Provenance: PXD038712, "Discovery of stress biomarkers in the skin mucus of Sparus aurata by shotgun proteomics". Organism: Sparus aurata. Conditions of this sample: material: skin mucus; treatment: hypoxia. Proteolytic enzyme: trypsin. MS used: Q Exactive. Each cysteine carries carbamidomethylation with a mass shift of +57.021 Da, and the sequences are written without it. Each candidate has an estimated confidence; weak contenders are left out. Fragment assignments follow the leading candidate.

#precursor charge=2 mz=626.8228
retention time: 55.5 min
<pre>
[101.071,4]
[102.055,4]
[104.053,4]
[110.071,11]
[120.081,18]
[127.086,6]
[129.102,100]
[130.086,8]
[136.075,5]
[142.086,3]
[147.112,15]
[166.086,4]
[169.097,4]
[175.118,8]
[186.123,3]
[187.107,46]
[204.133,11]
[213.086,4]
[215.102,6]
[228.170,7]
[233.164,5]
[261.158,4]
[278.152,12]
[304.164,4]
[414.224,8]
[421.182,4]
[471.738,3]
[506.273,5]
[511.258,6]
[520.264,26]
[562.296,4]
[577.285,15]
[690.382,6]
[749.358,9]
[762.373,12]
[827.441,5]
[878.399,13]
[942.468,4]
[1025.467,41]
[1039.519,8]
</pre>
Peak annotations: y8 at 1025.467 | immonium F at 120.081 | y9++ at 577.285 | y7 at 878.399 | y6 at 749.358 | y1 at 175.118 | b2 at 228.170 | y4 at 506.273 | immonium M at 104.053 | immonium E at 102.055
Peptide: VKFENELSMR (confidence 99%)
Mass error: +2.3 ppm; Backbone bonds with an ion: 6 of 9; From protein: Keratin, type I cytoskeletal 13-like (LOC115576003, A0A671WE89); Position in protein: 188-197; Species: Sparus aurata
Probably co-isolated: DVPDHAVLEMK/2 at m/z 627.31, with y1 at 147.112 | b2 at 215.102 | y2 at 278.152 | y6 at 690.382 | y7 at 827.441 | y8 at 942.468 | y9 at 1039.519